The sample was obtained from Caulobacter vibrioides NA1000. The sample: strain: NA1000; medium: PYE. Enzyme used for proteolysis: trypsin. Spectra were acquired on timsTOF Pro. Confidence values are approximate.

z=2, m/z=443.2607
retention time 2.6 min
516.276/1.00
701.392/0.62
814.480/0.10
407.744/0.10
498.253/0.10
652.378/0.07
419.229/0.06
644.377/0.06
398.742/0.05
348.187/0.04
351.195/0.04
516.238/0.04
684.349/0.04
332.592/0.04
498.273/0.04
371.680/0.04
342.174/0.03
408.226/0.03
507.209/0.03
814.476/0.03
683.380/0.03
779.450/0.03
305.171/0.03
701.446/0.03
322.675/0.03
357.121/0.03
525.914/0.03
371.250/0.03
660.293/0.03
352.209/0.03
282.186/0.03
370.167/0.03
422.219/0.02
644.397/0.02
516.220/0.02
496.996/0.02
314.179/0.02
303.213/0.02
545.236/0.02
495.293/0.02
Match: ALGKPANSK (99%)
Mods: none | Mass error: -1.3 ppm | Backbone bonds with an ion: 7 of 8 | Precursor neutral mass: 884.507 Da | Residues whose order the peaks leave open: S8-K9
Annotated peaks: 314.18 (y6-NH3++) | 348.19 (y3) | 351.20 (y7++) | 398.74 (y8-H2O++) | 407.74 (y8++) | 419.23 (y4) | 498.27 (y5-H2O) | 516.28 (y5) | 644.38 (y6) | 652.38 (b7) | 683.38 (y7-H2O) | 701.39 (y7) | 814.48 (y8)